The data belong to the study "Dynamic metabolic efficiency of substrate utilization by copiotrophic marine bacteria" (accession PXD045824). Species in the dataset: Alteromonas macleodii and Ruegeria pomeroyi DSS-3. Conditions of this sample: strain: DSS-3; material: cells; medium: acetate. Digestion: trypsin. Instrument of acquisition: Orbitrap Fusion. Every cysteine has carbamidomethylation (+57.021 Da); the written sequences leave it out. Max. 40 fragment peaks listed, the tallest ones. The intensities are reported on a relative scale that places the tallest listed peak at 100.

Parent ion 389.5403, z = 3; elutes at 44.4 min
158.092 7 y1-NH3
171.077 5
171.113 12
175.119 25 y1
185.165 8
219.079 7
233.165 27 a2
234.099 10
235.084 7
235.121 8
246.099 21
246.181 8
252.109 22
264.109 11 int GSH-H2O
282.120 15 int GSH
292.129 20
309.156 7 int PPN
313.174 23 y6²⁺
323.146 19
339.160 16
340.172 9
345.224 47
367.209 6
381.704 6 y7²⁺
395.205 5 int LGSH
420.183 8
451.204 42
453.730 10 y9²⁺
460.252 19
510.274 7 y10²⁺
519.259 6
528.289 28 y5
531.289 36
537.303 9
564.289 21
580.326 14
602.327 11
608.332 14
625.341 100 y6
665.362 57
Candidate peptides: {"FLGSHPPNAAR": "98%"}
Mods: none
Elemental formula: C52H79N17O14
Calculated mass: 1165.5992 Da
Error: -0.1 ppm
Protein: Peptidase, M48 family (SPO0939, Q5LUW3)
Protein's organism: Ruegeria pomeroyi
Neutral mass: 1165.599 Da
Residues the ladder does not order: G3-S4, P7-A10
Probable co-eluting peptide: NHAQLAADGIR, 3+, precursor 389.21. Ions: 252.109 b2, 323.146 b3, 345.224 y3, 451.204 b4, 460.252 y4, 531.289 y5, 564.289 b5, 602.327 y6